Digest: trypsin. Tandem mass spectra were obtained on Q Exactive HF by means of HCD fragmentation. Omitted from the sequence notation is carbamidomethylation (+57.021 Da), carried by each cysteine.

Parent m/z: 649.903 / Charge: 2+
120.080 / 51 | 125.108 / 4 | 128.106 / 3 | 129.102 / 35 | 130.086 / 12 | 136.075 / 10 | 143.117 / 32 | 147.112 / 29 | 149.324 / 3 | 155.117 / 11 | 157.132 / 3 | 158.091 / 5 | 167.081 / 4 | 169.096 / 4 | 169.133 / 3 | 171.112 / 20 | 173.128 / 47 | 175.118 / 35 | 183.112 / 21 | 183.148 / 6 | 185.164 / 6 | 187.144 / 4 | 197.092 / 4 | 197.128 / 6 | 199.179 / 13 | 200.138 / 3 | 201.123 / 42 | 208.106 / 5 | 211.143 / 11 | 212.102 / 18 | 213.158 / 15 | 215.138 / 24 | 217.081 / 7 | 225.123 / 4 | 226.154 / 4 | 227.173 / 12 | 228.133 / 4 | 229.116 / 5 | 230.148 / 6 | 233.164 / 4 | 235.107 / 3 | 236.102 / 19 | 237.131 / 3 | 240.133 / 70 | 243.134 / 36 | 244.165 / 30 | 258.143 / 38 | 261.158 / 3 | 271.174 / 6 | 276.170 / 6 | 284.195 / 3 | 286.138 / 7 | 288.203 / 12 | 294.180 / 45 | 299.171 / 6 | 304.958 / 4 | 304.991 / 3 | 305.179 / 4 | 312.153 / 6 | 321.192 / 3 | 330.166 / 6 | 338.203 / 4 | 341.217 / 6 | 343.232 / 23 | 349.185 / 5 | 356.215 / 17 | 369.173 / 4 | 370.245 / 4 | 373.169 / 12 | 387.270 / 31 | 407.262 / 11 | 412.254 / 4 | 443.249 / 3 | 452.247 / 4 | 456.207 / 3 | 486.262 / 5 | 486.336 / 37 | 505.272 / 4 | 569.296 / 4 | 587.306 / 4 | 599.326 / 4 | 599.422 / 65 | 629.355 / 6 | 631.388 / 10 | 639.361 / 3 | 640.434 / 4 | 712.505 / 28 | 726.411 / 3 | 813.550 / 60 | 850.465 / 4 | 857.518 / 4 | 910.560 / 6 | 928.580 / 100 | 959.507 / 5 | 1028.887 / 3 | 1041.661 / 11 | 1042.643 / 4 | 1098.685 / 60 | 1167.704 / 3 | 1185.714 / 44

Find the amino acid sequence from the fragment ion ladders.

The neutral mass calculated from the precursor m/z 649.903 and charge 2+ is 1297.791 Da.

Here is the y series, read from the C-terminus and starting from water plus a proton (19.018):
y1 175.118: +156.100 = R
y2 288.203: +113.085 = L/I
y3 387.270: +99.067 = V
y4 486.336: +99.066 = V
y5 599.422: +113.086 = L/I
y6 712.505: +113.083 = L/I
y7 813.550: +101.045 = T
y8 928.580: +115.030 = D
y9 1041.661: +113.081 = L/I
y10 1098.685: +57.024 = G
y11 1185.714: +87.029 = S
Remainder from the last y ion to MH+: 113.08 = L/I

The b ladder begins at 1.007 (a proton) and is read from the N-terminus:
b2 201.123: +200.116 = a gap that may be L/I + S, or T + V (this step gives no order)
b3 258.143: +57.020 = G
b? 587.306: +329.163 = an unresolved gap

Match: LSGLDTLLVVIR, calculated mass 1297.797 Da. The mass differences alone cannot distinguish L from I.

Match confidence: confident
Fragment ions: 928.580: y8 | 240.133: b3-H2O | 599.422: y5 | 813.550: y7 | 1098.685: y10 | 173.128: a2 | 1185.714: y11 | 201.123: b2 | 258.143: b3 | 486.336: y4 | 175.118: y1 | 143.117: GL-CO internal | 387.270: y3 | 712.505: y6 | 215.138: TL internal | 183.112: b2-H2O | 171.112: GL internal | 213.158: LV internal | 199.179: LL-CO internal | 373.169: SGLD internal | 288.203: y2 | 227.173: LL internal | 1041.661: y9 | 286.138: GLD internal | 217.081: DT internal | 271.174: y2-NH3 | 910.560: y8-H2O | 330.166: LDT internal | 185.164: LV-CO internal | 312.153: LDT-H2O internal | 230.148: a3 | 197.128: TL-H2O internal | 158.091: y1-NH3 | 229.116: LD internal | 569.296: b6-H2O | 187.144: TL-CO internal | 587.306: b6 | 370.245: y3-NH3 | 1167.704: y11-H2O | 443.249: LDTL internal